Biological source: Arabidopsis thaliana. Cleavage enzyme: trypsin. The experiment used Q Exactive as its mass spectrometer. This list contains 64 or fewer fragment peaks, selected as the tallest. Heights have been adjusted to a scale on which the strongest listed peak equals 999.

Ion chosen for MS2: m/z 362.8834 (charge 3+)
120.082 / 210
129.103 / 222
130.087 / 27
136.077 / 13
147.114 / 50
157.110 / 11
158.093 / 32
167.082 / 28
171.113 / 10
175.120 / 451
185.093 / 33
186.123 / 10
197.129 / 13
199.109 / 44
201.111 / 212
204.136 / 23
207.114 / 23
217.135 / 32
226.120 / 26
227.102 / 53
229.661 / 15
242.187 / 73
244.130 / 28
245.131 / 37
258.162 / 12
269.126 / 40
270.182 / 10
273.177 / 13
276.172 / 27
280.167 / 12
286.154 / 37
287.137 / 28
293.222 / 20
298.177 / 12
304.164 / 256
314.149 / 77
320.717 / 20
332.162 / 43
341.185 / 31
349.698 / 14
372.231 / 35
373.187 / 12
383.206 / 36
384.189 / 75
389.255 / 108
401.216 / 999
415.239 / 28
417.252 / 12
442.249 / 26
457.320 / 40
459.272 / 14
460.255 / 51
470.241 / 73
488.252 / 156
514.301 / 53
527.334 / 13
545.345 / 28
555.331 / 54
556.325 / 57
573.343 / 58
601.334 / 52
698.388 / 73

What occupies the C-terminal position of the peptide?
It is arginine (R).

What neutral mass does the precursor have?
1085.628 Da = 3 × (m/z − 1.00728).

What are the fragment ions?
y1+ (175.120); y2+ (304.164); y3+ (401.216); y3++ (201.111); y4+ (514.301); y5+ (601.334); y6+ (698.388); y6++ (349.698); b2+ (242.187); b3+ (389.255); b5+ (573.343); y1-H2O+ (157.110); y1-NH3+ (158.093); y2-H2O+ (286.154); y2-NH3+ (287.137); y3-H2O+ (383.206); y3-NH3+ (384.189); y6-NH3++ (341.185); b3-NH3+ (372.231); b5-H2O+ (555.331); a5+ (545.345); PS-H2O internal (167.082); PS internal (185.093); PE-CO internal (199.109); FP-CO internal (217.135); PE internal (227.102); FP internal (245.131); KF internal (276.172); PSL-H2O internal (280.167); PSL internal (298.177); FPS-H2O internal (314.149); FPS internal (332.162); KFPS internal (460.255); Imm-F (120.082)

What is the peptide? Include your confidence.
IKFPSLPER
ID confidence: high

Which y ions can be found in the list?
y1, y2, y3, y4, y5 and y6.

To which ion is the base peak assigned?
The peak at m/z 401.216 belongs to y3+, i.e. the last 3 residues (PER), charge 1+.

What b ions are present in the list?
b2, b3 and b5.

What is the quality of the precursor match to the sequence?
Theoretical m/z = 362.8817, thus error = +4.6 ppm.